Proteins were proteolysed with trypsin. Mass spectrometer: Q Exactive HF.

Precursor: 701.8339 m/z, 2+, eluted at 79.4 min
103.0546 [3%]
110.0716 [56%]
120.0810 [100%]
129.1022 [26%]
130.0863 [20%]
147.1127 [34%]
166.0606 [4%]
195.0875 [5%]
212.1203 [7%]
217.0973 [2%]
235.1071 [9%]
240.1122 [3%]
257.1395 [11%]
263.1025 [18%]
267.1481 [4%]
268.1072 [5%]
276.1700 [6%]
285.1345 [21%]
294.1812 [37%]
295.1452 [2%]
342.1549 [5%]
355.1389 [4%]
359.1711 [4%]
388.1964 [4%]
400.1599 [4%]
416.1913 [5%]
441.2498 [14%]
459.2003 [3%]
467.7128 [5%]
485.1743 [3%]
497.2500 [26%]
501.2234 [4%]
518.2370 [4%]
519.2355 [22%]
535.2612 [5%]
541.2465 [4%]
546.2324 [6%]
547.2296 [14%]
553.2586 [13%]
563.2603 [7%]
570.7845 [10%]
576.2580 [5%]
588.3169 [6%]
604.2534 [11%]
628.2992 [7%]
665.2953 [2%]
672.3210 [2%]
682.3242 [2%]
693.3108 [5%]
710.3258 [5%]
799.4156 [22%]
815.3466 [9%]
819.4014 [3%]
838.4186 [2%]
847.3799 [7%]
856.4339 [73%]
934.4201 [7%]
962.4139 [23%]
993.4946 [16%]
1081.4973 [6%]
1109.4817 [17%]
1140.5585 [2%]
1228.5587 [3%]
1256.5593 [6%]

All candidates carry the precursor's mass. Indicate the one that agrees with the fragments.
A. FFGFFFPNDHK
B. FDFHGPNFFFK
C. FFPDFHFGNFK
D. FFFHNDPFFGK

Candidate B, FDFHGPNFFFK. Matching b and y ions: 4 for A, 18 for B, 6 for C and 5 for D.

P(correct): 99%
Identified fragments: 120.0810 (imm. F), 856.4339 (y7), 110.0716 (imm. H), 294.1812 (y2), 147.1127 (y1), 497.2500 (y8^2), 129.1022 (y1-18), 962.4139 (b8), 519.2355 (a4), 799.4156 (y6), 285.1345 (int(FH)), 130.0863 (y1-17), 263.1025 (b2), 1109.4817 (b9), 993.4946 (y8), 547.2296 (b4), 441.2498 (y3), 257.1395 (int(FH-28)), 604.2534 (b5), 570.7845 (y9^2), 815.3466 (b7), 235.1071 (a2), 934.4201 (a8), 628.2992 (y10^2), 1256.5593 (b10), 276.1700 (y2-18), 588.3169 (y4), 342.1549 (int(FHG)), 416.1913 (int(GPNF)), 195.0875 (int(HG)), 576.2580 (a5), 359.1711 (int(PNF)), 267.1481 (int(FF-28)), 400.1599 (int(DFH)), 1228.5587 (a10), 295.1452 (int(FF)), 1140.5585 (y9)